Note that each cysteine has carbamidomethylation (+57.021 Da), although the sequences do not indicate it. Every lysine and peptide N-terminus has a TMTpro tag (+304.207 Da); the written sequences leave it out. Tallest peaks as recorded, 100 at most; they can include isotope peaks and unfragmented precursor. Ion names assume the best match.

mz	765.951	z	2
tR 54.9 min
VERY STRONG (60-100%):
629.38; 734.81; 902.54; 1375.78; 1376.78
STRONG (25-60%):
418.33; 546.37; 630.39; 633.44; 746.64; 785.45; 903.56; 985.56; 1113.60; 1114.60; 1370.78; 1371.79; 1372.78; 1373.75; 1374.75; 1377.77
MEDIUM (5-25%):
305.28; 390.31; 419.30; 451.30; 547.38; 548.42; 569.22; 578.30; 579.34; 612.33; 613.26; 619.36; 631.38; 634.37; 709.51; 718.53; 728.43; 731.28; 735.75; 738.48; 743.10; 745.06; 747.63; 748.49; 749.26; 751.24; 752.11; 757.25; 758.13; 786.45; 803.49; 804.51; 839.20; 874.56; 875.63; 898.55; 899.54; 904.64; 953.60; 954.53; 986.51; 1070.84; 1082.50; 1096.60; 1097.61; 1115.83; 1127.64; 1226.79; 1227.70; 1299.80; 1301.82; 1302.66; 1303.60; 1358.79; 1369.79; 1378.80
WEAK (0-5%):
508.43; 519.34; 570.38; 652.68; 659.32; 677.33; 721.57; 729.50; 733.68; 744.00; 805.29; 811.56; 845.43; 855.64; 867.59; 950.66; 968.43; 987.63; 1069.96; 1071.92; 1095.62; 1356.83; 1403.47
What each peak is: y7 629.38, y8 728.43, y9 785.45, y10 898.55, y11 985.56, y12 1113.60, b1 418.33, b2 546.37, b3 633.44, b4 746.64, b5 803.49, b6 902.54, b9 1127.64, b12 1356.83, y7-NH3 612.33, y12-H2O 1095.62, y12-NH3 1096.60, y12-H2O++ 548.42, a1 390.31, a4 718.53, a6 874.56, prec-H2O++ 757.25, b1 M+1 419.30, b2 M+1 547.38, y7 M+1 630.39, b3 M+1 634.37, b4 M+1 747.63, b5 M+1 804.51, b6 M+1 903.56, y12-NH3 M+1 1097.61
Candidates: {"LQSLGVPGAAASR": 0.99}
Modifications: only the fixed ones; Elemental formula: C60[13C]7H116N18[15N]2O20; Matched intensity: 42%; Protein match: Magnesium-dependent phosphatase 1 (MDP1, Q86V88); Observed mass: 1529.887 Da

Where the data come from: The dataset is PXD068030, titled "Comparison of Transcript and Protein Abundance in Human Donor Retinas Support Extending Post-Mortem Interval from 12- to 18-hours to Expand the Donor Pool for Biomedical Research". The sample was obtained from Homo sapiens. The sample: material: retina (macular punch inferior to fovea); mixed in multiplex: post-mortem interval 12 h and 18 h, 7 donors; fraction: high pH fraction 30% acetonitrile. Protease for the digest: trypsin. The instrument was Orbitrap Eclipse, and the fragmentation method was CID. Fragments were measured at unit resolution, so match them within 0.5 m/z.